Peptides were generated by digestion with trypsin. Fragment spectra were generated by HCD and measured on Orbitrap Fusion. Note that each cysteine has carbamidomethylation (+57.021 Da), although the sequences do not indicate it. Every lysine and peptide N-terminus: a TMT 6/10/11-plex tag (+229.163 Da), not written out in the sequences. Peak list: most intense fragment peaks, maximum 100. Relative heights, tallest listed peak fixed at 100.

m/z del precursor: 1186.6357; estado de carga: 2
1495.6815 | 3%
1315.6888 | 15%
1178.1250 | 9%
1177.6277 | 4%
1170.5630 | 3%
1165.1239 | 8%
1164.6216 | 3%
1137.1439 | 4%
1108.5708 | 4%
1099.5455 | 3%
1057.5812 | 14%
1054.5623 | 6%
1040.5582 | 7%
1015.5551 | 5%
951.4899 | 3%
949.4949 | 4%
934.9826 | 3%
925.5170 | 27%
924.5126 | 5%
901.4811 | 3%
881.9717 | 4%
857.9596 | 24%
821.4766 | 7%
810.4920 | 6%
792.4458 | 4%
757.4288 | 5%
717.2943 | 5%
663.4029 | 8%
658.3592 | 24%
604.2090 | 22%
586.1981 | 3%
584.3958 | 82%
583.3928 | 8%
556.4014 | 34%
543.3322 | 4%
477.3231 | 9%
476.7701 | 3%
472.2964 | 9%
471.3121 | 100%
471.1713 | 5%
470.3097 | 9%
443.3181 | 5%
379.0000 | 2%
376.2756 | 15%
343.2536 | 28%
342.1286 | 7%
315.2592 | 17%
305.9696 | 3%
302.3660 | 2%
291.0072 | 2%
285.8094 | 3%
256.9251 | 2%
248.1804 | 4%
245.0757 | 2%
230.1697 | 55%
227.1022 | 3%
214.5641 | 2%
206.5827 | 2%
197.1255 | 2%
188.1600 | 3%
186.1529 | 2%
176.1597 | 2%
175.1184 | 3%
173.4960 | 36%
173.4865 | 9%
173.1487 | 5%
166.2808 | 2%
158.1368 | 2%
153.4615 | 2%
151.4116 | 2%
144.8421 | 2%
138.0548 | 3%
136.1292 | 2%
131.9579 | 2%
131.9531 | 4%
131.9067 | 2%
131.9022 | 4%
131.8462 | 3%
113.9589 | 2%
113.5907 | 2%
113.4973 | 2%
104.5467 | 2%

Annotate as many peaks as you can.
- y1 +K, 376.2756
- y2 +T, 477.3231
- y3 +W, 663.4029
- y4 +E, 792.4458
- y9, 1315.6888
- y13(2+), 857.9596
- b1 +L, 343.2536
- b2 +E, 472.2964
- b3 +A, 543.3322
- b4 +D, 658.3592
- b5 +V, 757.4288
- b7 +SG, 901.4811
- b8 +R, 1057.5812
- b8-NH3, 1040.5582
- a1, 315.2592
- parent-H2O(2+), 1177.6277
- parent-NH3(2+), 1178.1250
- tag ion, 230.1697

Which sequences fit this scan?
LEADVSGRPPPTMEWTK, 99%